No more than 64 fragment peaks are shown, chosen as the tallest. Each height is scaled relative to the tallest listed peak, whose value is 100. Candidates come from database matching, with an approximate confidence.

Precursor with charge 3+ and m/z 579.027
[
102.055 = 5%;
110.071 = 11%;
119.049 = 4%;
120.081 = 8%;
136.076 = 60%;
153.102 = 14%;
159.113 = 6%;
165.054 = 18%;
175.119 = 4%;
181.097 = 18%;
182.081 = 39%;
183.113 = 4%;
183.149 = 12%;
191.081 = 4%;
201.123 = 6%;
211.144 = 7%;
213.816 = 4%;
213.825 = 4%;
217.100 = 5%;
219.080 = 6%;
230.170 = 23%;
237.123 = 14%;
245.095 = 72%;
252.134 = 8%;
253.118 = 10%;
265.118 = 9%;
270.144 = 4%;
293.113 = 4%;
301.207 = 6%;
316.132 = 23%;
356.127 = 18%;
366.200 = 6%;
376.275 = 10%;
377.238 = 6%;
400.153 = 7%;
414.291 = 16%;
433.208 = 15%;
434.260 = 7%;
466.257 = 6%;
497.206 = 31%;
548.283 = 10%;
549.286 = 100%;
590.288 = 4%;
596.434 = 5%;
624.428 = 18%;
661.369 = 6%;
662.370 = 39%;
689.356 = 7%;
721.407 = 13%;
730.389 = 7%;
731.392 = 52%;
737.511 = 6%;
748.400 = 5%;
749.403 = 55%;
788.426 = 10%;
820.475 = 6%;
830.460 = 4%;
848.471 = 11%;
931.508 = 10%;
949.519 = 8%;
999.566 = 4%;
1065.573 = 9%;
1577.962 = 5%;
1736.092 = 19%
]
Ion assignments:
* 102.06 = Imm-E
* 175.12 = y1
* 230.17 = tag ion
* 301.21 = b1
* 414.29 = b2
* 590.29 = y5
* 596.43 = a4
* 624.43 = b4
* 689.36 = y6
* 737.51 = b5
* 788.43 = y7
Top hit: [+229.1629]-ALPLIPIVVEQTGR - high
PTMs: a TMT 6/10/11-plex tag on the N-terminus
Elemental formula: C77[13C]4H140N19[15N]O21
Monoisotopic mass: 1734.0606 Da
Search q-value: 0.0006
Protein: ATP-dependent Clp protease proteolytic subunit, mitochondrial (CLPP, Q16740)
Observed mass: 1734.059 Da
Order not fixed by the main ion series: P3-L4, P6-I7, E10-G13

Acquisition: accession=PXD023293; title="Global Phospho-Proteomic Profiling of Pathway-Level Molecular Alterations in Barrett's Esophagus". The sample originates from Homo sapiens. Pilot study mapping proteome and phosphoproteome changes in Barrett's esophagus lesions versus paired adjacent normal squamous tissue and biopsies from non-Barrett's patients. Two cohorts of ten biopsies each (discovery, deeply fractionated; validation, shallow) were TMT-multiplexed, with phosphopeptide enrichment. Experimental condition: material: esophageal biopsy; multiplexed: Barrett's esophagus, paired adjacent normal and non-Barrett's control biopsies. For digestion, trypsin was used. MS/MS acquired on Q Exactive HF-X. Fragment m/z values are singly charged equivalents where a charge could be assigned, and as recorded otherwise.